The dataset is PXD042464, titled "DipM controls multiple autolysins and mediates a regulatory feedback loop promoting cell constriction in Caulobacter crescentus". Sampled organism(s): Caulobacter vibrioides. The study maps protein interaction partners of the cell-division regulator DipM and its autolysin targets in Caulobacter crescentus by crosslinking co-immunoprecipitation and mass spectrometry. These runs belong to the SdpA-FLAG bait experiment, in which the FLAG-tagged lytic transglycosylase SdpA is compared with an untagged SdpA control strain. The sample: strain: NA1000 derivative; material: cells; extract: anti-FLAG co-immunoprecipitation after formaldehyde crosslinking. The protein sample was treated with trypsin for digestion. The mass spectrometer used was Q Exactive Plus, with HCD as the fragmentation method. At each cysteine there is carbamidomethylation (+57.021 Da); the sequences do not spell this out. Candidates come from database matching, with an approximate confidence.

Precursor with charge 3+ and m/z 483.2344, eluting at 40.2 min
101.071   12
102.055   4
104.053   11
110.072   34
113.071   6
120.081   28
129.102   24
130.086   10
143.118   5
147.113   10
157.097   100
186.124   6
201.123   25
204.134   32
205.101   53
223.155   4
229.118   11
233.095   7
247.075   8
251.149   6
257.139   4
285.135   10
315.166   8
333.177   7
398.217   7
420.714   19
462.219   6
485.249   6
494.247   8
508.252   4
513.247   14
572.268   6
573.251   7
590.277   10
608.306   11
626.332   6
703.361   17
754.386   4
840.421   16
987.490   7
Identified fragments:
* 147.11 = y1 +K
* 204.13 = y2 +G
* 333.18 = y3 +E
* 462.22 = y4 +E
* 590.28 = y5 +Q
* 703.36 = y6 +I
* 840.42 = y7 +H
* 420.71 = y7^2
* 987.49 = y8 +F
* 494.25 = y8^2
* 608.31 = y10^2 +DL
* 233.10 = b2 +TM
* 129.10 = y1-H2O
* 130.09 = y1-NH3
* 186.12 = y2-H2O
* 315.17 = y3-H2O
* 572.27 = y5-H2O
* 573.25 = y5-NH3
* 205.10 = a2
* 201.12 = internal DL-CO
* 223.16 = internal HI-CO
* 229.12 = internal DL
* 247.08 = internal MD
* 251.15 = internal HI
* 257.14 = internal FH-CO
* 285.14 = internal FH
* 398.22 = internal LFH
* 508.25 = internal HIQE
* 513.25 = internal DLFH
* 101.07 = immonium Q
* 102.06 = immonium E
* 104.05 = immonium M
* 110.07 = immonium H
* 120.08 = immonium F
Putative peptide: TMDLFHIQEEGK [0.99]
Formula: C63H98N16O21S
Taxon: Caulobacter vibrioides
Measured neutral mass: 1446.681 Da
Stretches of unproven order: T1-M2, D3-L4